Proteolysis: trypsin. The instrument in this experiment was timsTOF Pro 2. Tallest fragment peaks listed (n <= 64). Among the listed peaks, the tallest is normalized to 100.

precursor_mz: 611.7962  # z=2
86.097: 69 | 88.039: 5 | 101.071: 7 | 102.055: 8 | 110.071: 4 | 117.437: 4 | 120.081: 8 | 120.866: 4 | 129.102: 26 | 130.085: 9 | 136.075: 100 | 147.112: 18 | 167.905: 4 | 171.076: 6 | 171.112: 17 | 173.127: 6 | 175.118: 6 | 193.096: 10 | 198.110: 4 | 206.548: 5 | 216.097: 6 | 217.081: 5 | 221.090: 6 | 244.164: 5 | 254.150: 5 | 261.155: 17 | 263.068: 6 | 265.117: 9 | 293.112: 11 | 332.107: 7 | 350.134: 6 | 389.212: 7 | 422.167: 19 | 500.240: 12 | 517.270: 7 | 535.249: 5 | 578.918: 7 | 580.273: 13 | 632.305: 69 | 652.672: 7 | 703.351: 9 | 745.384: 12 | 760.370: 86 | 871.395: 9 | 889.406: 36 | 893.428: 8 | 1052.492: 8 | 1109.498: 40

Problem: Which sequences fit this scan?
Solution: LGYEGWQQNK
Match probability: 99%
Not ruled out: -

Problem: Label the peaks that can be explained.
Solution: 86.10 [imm L/I], 101.07 [imm Q], 102.06 [imm E], 129.10 [y1-H2O], 130.09 [y1-NH3], 136.08 [imm Y], 147.11 [y1], 171.11 [b2], 193.10 [internal GY-CO], 221.09 [internal GY], 261.16 [y2], 265.12 [internal YE-CO], 293.11 [internal YE], 350.13 [internal GYE], 389.21 [y3], 500.24 [y4-NH3], 517.27 [y4], 703.35 [y5], 760.37 [y6], 871.40 [y7-H2O], 889.41 [y7], 1109.50 [y9]

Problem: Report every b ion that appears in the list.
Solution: b2.

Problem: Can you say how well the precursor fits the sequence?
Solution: From the calculated m/z, 611.7962, an error of 0.0 ppm follows.

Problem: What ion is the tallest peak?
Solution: m/z 136.075 is imm Y: the immonium ion of tyrosine.

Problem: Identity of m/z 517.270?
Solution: m/z 517.270 is y4: the last 4 residues (QQNK), charge 1+.